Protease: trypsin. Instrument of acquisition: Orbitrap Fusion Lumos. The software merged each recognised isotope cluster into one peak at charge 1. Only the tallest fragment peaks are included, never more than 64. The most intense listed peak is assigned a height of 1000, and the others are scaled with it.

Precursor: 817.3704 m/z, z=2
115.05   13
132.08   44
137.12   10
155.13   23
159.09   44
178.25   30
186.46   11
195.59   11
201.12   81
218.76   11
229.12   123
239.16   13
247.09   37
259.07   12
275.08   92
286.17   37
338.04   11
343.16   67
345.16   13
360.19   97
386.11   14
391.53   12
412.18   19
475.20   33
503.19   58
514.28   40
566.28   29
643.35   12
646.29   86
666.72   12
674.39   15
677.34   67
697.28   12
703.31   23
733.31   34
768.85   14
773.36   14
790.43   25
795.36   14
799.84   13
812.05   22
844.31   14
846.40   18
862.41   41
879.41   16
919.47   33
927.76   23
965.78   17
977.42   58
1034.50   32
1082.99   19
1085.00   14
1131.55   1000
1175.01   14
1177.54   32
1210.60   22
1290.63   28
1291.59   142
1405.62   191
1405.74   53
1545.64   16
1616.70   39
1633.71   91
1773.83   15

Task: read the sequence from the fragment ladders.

The precursor, m/z 817.3704 with charge state 2+, has neutral mass 1632.726 Da.

y series, read from the C-terminus, starting from water plus a proton (19.018):
y1 155.13: +136.11 = K(+8.01)
y2 286.17: +131.04 = M
y4 514.28: +228.11 = tentatively D + L/I, or E + V, or M + P, order unknown
y5 677.34: +163.06 = Y
y6 790.43: +113.09 = L/I
y7 919.47: +129.04 = E
y8 1034.50: +115.03 = D
y9 1131.55: +97.05 = P
y10 1291.59: +160.04 = C(+57.02)
y11 1405.62: +114.03 = N
Gap between the last y ion and the whole peptide (MH+): 228.11 = tentatively D + L/I, or E + V, order unknown

The b ions, taken from the N-terminus, build up from a proton (1.007):
b2 229.12: +228.11 = tentatively D + L/I, or E + V, or M + P, order unknown
b3 343.16: +114.04 = N
b4 503.19: +160.03 = C(+57.02)
b 844.31: +341.12 = a gap, not read here

Sequence with mass gaps: [gap 228.11]NC[Carbamidomethyl]PDELY[gap 228.11]MK[Label:13C(6)15N(2)]. L stands for leucine or isoleucine, which have the same mass.

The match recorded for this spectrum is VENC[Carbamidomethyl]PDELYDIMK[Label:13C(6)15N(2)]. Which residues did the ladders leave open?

The gap of 228.11 is VE, calculated 228.111.
The gap of 228.11 is DI, calculated 228.111.
Whole peptide: calculated 1632.725 Da, measured 1632.726.

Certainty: 0.99
Annotation: 137.12 -> y1-H2O, 155.13 -> y1, 201.12 -> a2, 229.12 -> b2, 247.09 -> int(NC[Carbamidomethyl]-CO), 275.08 -> int(NC[Carbamidomethyl]), 286.17 -> y2, 343.16 -> b3, 475.20 -> a4, 503.19 -> b4, 514.28 -> y4, 566.28 -> y9^2, 646.29 -> y10^2, 677.34 -> y5, 703.31 -> y11^2, 733.31 -> int(PDELYD), 790.43 -> y6, 844.31 -> b7, 919.47 -> y7, 1034.50 -> y8, 1131.55 -> y9, 1291.59 -> y10, 1405.62 -> y11